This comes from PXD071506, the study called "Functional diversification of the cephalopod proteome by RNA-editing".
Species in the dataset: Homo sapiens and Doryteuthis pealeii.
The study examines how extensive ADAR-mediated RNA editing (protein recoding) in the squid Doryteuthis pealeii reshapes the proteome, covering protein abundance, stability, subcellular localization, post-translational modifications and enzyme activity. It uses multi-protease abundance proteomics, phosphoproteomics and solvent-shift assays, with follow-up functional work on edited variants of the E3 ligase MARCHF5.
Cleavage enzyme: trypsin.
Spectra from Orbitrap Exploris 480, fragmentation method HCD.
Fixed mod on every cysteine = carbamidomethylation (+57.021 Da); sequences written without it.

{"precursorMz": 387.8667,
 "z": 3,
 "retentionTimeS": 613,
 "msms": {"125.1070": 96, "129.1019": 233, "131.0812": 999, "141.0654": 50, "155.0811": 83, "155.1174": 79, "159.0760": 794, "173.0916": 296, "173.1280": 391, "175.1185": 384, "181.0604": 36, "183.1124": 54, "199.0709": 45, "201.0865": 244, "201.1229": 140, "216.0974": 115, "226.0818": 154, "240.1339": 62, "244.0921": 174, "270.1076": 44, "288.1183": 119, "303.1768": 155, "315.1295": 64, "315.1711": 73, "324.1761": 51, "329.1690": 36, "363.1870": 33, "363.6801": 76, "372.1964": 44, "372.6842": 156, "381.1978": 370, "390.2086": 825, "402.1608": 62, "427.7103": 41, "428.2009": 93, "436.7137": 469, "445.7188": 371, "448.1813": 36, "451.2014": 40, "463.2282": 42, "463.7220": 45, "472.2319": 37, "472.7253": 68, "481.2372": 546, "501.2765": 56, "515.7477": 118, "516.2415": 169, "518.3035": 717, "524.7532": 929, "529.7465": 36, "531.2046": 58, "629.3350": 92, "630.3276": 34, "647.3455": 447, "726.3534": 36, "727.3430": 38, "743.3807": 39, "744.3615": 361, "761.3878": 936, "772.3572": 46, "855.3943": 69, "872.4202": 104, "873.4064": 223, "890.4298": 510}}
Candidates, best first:
* LSAENEKSQR (99%)
Mods: none; Elemental formula: C46H80N16O19; Theoretical neutral mass: 1160.5786 Da; Error: -0.3 ppm; Explained intensity: 90%; Cleavages seen: 9 of 9; Protein: Non-muscle myosin II heavy chain (Q8SWQ7); Observed mass: 1160.578 Da; Residues the ladder does not order: none
Marked peaks:
SA-CO internal: 131.0812
y_6: 761.3878
y_9^2+: 524.7532
y_3: 390.2086
SA internal: 159.0760
y_4: 518.3035
y_8^2+: 481.2372
y_7: 890.4298
y_7-H2O^2+: 436.7137
y_5: 647.3455
a_2: 173.1280
y_1: 175.1185
y_7^2+: 445.7188
y_6^2+: 381.1978
y_6-NH3: 744.3615
AE-CO internal: 173.0916
AE internal: 201.0865
y_7-NH3: 873.4064
EN internal: 244.0921
y_9-NH3^2+: 516.2415
y_6-NH3^2+: 372.6842
y_2: 303.1768
EN-H2O internal: 226.0818
b_2: 201.1229
SAE internal: 288.1183
y_9-H2O^2+: 515.7477
SQ internal: 216.0974
y_7-H2O: 872.4202
y_5-H2O: 629.3350
y_5-H2O^2+: 315.1711
y_8-NH3^2+: 472.7253
AEN internal: 315.1295
SAEN internal: 402.1608
y_4-NH3: 501.2765
b_2-H2O: 183.1124
y_5^2+: 324.1761
SA-H2O internal: 141.0654
y_3-H2O: 372.1964
SAE-H2O internal: 270.1076
y_6-H2O: 743.3807
y_8-H2O^2+: 472.2319